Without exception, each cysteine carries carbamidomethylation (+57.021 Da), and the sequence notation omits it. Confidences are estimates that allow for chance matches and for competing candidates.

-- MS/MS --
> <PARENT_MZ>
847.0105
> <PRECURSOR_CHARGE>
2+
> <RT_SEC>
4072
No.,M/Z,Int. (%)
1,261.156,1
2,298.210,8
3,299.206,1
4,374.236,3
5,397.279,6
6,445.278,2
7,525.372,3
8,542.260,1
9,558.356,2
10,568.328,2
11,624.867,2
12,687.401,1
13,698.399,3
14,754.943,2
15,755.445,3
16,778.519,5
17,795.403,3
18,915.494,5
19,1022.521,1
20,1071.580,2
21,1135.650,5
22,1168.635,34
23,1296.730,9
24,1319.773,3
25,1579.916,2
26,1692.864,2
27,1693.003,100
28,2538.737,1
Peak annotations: 261.156 y2 +NK; 374.236 y3 +L; 445.278 y4 +A; 558.356 y5 +I; 687.401 y6 +E; 915.494 y8 +PM; 1071.580 y10 +GV; 1168.635 y11 +P; 1296.730 y12 +K; 698.399 y13²⁺ +V; 754.943 y14²⁺ +I; 1579.916 y15 +A; 298.210 b3 +IAI; 397.279 b4 +V; 525.372 b5 +K; 778.519 b8 +PGV; 1135.650 b11 +PME; 568.328 b11²⁺; 624.867 b12²⁺ +I; 1319.773 b13 +A; 1693.003 parent; 542.260 PMEIA internal; 755.445 y14²⁺ isotope
Call: IAIVKPGVPMEIALNK - 99%
Modified residues: none
Chemical formula: C78H137N19O20S
Calculated mass: 1692.0008 Da
Precursor error: +3.3 ppm
Matched intensity: 96%
Measured neutral mass: 1692.006 Da
Order not shown by the fragments: G7-V8, P9-M10, N15-K16

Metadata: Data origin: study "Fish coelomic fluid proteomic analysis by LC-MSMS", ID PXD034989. The protein sample was treated with trypsin for digestion. Instrument | timsTOF Pro.